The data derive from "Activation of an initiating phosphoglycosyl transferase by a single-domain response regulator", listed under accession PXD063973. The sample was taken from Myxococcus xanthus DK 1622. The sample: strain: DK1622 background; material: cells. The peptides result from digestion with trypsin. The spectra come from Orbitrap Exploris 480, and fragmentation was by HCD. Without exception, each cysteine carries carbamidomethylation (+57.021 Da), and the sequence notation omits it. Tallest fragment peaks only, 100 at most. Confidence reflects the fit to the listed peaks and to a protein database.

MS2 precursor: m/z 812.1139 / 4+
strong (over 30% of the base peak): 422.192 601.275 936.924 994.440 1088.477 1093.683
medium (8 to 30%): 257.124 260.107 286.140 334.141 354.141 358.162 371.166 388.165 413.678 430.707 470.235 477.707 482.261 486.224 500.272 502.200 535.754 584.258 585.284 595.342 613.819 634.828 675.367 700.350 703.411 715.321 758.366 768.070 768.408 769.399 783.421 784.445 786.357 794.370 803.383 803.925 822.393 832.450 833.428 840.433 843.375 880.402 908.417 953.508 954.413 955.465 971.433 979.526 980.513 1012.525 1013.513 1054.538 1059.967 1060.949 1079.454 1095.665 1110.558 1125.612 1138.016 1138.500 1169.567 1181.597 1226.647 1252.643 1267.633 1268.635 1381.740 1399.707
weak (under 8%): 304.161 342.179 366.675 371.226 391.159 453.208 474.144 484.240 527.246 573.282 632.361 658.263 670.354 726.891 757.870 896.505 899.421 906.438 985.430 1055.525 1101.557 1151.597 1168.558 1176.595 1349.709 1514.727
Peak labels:
* 257.124 = internal QQ
* 260.107 = b2
* 304.161 = y2
* 334.141 = internal DFA
* 342.179 = internal QNV
* 371.166 = internal QQN
* 371.226 = internal LKE
* 388.165 = b3
* 470.235 = internal QQNV
* 502.200 = b4
* 573.282 = a5
* 584.258 = b5-NH3
* 601.275 = b5
* 632.361 = y5
* 700.350 = y12++
* 703.411 = y6
* 715.321 = b6
* 757.870 = y13++
* 758.366 = y13++ isotope
* 822.393 = y14++
* 832.450 = y7
* 843.375 = b7
* 899.421 = y16-H2O++
* 908.417 = y16++
* 936.924 = y17++
* 954.413 = b8-NH3
* 971.433 = b8
* 979.526 = y8
* 985.430 = y18-H2O++
* 994.440 = y18++
* 1059.967 = y19++
* 1079.454 = y20-H2O++
* 1088.477 = y20++
* 1110.558 = y9
* 1138.016 = y21++
* 1181.597 = y10
* 1252.643 = y11
* 1399.707 = y12
* 1514.727 = y13
Rank 1: MQQNVNQQVGMDGGDEDFAAMFEASLKER, probability 0.99
Modified residues: none
Calculated monoisotopic mass: 3244.4223 Da
Mass error: +1.3 ppm
Matched intensity: 49%
Cleavages seen: 23 of 28
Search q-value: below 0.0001
From protein: Small ribosomal subunit protein bS1 (rpsA, Q1D5U8)
Organism: Myxococcus xanthus